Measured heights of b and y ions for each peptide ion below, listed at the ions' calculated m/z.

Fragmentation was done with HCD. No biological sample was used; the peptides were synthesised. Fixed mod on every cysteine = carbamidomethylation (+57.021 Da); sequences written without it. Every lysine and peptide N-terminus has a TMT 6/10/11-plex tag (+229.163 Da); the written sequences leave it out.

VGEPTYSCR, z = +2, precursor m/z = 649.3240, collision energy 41
175.119|55 = y1
329.239|34 = b1
335.150|10 = y2
386.260|25 = b2
422.182|11 = y3
515.303|100 = b3
585.245|11 = y4
612.355|8 = b4
686.293|4 = y5
713.403|46 = b5
783.345|100 = y6
876.466|15 = b6
912.388|4 = y7
963.498|9 = b7
969.409|50 = y8

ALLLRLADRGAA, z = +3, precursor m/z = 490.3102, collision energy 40
161.092|9 = y2
218.114|2 = y3
374.215|43 = y4
398.784|23 = b5 2+
414.291|81 = b2
415.236|3 = y8 2+
455.326|6 = b6 2+
471.778|4 = y9 2+
489.242|24 = y5
527.375|100 = b3
528.320|4 = y10 2+
548.358|61 = b8 2+
560.279|48 = y6
584.862|4 = y11 2+
640.460|20 = b4
673.363|54 = y7

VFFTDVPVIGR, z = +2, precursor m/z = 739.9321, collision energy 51
175.119|82 = y1
232.140|28 = y2
271.176|1 = y5 2+
329.239|100 = b1
345.224|17 = y3
444.293|4 = y4
476.307|56 = b2
541.346|28 = y5
623.375|21 = b3
640.414|37 = y6
724.423|8 = b4
755.441|2 = y7
839.450|71 = b5
938.518|4 = b6

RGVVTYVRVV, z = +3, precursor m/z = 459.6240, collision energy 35
118.086|20 = y1
193.639|15 = b1 2+
217.155|12 = y2
222.150|26 = b2 2+
271.684|14 = b3 2+
321.218|15 = b4 2+
371.742|36 = b5 2+
373.256|18 = y3
453.274|86 = b6 2+
467.790|7 = y8 2+
472.324|51 = y4
502.808|48 = b7 2+
635.388|59 = y5
641.430|7 = b4
736.435|100 = y6
742.477|11 = b5
835.504|18 = y7
905.541|7 = b6
991.594|8 = y9

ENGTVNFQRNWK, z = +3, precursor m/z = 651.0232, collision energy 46
359.213|53 = b1
376.276|80 = y1
473.256|31 = b2
530.277|55 = b3
554.317|3 = y6 2+
562.355|39 = y2
611.338|3 = y7 2+
631.325|100 = b4
638.336|5 = b9 2+
676.398|36 = y3
695.357|3 = b10 2+
730.393|37 = b5
796.928|5 = y11 2+
844.436|62 = b6
991.505|6 = b7
1119.563|6 = b8
1221.669|4 = y7

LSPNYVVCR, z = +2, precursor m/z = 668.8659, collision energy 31
175.119|64 = y1
335.150|8 = y2
343.254|63 = b1
430.286|63 = b2
434.218|9 = y3
533.286|3 = y4
641.382|22 = b4
696.350|4 = y5
804.445|44 = b5
903.514|49 = b6
907.445|66 = y7
994.477|100 = y8
1002.582|38 = b7

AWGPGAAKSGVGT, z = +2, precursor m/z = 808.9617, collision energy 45
301.207|100 = b1
487.287|29 = b2
544.308|24 = b3
599.361|3 = b8 2+
641.361|2 = b4
671.388|3 = b10 2+
698.382|13 = b5
769.419|13 = b6
777.467|5 = y6
840.457|6 = b7
848.504|4 = y7
919.541|2 = y8
976.562|2 = y9
1073.615|2 = y10
1130.637|3 = y11

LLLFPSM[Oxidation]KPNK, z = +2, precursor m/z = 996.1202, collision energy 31
343.254|32 = b1
376.276|9 = y1
456.338|46 = b2
569.422|84 = b3
587.371|32 = y3
638.378|19 = y7 2+
702.938|6 = b8 2+
711.913|10 = y8 2+
716.491|100 = b4
768.455|6 = y9 2+
808.486|5 = b10 2+
813.544|2 = b5
824.997|13 = y10 2+
900.576|4 = b6
944.629|8 = y4
1047.611|4 = b7
1091.665|2 = y5
1178.697|4 = y6
1275.750|75 = y7
1404.869|7 = b8
1422.818|23 = y8
1535.902|9 = y9
1648.986|4 = y10